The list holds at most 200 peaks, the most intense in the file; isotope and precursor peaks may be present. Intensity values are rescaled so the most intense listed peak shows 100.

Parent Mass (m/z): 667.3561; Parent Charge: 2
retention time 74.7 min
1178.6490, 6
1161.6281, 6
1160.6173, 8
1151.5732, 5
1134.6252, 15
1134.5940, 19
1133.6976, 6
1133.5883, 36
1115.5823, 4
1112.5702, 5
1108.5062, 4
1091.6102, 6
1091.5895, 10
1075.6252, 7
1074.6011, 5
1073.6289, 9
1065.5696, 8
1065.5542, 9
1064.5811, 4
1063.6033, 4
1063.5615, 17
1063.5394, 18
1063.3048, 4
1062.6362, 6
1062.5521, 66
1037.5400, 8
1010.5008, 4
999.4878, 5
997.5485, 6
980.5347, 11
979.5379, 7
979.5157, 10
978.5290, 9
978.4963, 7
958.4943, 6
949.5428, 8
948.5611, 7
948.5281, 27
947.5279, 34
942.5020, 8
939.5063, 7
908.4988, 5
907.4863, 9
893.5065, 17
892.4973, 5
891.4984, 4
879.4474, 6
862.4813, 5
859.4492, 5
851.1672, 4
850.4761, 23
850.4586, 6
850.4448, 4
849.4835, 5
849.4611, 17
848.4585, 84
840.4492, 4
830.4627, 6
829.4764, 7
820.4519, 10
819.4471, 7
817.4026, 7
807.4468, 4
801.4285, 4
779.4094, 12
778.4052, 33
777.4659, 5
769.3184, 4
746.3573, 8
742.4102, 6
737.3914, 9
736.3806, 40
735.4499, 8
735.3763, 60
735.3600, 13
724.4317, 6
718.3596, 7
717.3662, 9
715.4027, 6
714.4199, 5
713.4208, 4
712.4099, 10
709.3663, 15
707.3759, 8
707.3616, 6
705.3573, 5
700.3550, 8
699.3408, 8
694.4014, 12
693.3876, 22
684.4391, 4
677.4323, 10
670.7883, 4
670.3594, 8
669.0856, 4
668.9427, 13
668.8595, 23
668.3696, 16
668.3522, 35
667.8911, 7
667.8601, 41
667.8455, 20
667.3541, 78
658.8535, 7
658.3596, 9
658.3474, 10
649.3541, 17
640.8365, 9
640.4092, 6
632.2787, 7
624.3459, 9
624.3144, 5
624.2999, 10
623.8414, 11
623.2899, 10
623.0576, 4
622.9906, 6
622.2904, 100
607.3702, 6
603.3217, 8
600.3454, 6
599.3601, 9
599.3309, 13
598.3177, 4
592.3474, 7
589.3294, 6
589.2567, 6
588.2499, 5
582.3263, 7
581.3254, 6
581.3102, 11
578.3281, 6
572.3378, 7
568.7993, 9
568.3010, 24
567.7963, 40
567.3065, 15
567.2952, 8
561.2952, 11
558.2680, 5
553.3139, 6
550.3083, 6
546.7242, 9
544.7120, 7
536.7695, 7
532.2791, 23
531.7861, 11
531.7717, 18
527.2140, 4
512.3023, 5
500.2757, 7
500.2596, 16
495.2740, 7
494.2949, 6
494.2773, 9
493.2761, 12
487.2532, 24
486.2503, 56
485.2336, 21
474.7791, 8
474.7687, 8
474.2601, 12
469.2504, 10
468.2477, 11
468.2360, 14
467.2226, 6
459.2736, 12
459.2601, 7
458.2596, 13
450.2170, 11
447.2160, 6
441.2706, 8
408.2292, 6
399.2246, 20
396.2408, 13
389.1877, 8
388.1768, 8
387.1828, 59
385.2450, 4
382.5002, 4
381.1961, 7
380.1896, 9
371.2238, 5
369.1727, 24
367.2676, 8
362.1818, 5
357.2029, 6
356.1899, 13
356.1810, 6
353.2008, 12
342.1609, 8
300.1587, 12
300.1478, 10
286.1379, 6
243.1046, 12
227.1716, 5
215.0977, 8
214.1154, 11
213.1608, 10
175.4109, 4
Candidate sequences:
1. SLADVIIHEISH	99%
Modifications: none
Chemical formula: C59H96N16O19
Theoretical neutral mass: 1332.7038 Da
Mass error: -4.6 ppm
From protein: Aminopeptidase B (RNPEP, Q9H4A4)
Taxon: Homo sapiens
Observed mass: 1332.698 Da
Order taken from the database: none
Matched peaks: y2+ +SH 243.1046 | y3+ +I 356.1899 | y4+ +E 485.2336 | y5+ +H 622.2904 | y6+ +I 735.3763 | y7+ +I 848.4585 | y8+ +V 947.5279 | y8++ 474.2601 | y9+ +D 1062.5521 | y9++ 531.7861 | y10+ +A 1133.5883 | y10++ 567.3065 | y11++ +L 623.8414 | b4+ 387.1828 | b5+ +V 486.2503 | b6+ +I 599.3309 | b7+ +I 712.4099 | b8+ +H 849.4835 | b9+ +E 978.5290 | b10+ +I 1091.5895 | b11+ +S 1178.6490 | y4-H2O+ 467.2226 | y6-H2O+ 717.3662 | y7-H2O+ 830.4627 | y10-H2O+ 1115.5823 | b4-H2O+ 369.1727 | b5-H2O+ 468.2477 | b6-H2O+ 581.3254 | b7-H2O+ 694.4014 | b11-H2O+ 1160.6173 | a5+ 458.2596 | a10+ 1063.6033 | prec-H2O++ 658.3596 | prec++ 667.3541 | int. VI 213.1608 | int. ADV 286.1379 | int. IHE-H2O 362.1818 | int. IHE 380.1896 | int. LADV 399.2246 | int. DVII 441.2706 | int. IIHE 493.2761 | a5+ iso1 459.2601 | b5+ iso1 487.2532 | y5+ iso1 623.2899 | y11++ iso1 624.3459 | prec++ iso1 667.8601 | y6+ iso1 736.3806 | y7+ iso1 849.4611 | y7+ iso2 850.4586 | y8+ iso1 948.5281 | b9+ iso1 979.5379 | y10+ iso1 1134.5940 | b11-H2O+ iso1 1161.6281

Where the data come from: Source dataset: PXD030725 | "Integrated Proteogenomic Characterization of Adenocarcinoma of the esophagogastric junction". Material from Homo sapiens was analysed. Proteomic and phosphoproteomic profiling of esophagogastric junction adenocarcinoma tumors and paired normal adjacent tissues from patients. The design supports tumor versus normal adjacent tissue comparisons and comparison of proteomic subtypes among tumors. Sample details: material: esophagogastric junction tissue. Proteolytic enzyme: trypsin. Recorded on autoflex.